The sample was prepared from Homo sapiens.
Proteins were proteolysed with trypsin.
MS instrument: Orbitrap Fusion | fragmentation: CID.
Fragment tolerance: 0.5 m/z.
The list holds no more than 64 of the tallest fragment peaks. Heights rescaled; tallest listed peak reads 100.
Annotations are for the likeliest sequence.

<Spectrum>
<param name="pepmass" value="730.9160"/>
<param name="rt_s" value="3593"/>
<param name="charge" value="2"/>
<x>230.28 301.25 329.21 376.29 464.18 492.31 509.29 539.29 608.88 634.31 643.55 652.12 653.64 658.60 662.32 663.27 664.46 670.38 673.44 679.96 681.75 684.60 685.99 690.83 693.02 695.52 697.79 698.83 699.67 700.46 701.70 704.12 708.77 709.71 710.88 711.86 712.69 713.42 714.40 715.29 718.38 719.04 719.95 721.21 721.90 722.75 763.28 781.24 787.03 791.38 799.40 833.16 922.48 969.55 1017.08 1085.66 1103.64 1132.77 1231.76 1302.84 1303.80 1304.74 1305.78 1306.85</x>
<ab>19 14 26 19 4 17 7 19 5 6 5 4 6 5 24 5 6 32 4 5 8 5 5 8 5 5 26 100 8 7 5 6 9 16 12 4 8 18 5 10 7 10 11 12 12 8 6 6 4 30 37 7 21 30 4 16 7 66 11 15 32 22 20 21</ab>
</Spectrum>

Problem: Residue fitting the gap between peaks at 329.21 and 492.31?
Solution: It works out to 163.10, which fits tyrosine (Y) (residue mass 163.06).

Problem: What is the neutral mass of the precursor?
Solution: From (m/z − 1.00728) × 2 we get 1459.817 Da.

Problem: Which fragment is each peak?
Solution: 301.25 is a1 | 329.21 is b1 | 376.29 is y1 | 464.18 is a2 | 492.31 is b2 | 539.29 is y2 | 634.31 is a3 | 662.32 is b3 | 663.27 is b3 M+1 | 670.38 is y3 | 721.90 is p-18^2 | 791.38 is b4 | 799.40 is y4 | 922.48 is b5 | 969.55 is y5 | 1085.66 is b6 | 1132.77 is y6

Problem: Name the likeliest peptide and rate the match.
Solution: [TMT6plex]-VYK[Acetyl]EMYK[TMT6plex]
Probability: 99%
Close rivals: n/a

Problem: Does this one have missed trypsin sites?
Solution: None.

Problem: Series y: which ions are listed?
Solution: y1, y2, y3, y4, y5 and y6.

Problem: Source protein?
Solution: Annexin A2 (ANXA2, P07355), residues 146 to 152 (other genes whose proteins hold it: 1).

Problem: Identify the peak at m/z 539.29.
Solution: The peak at m/z 539.29 belongs to y2, i.e. the last 2 residues (YK), charge 1+.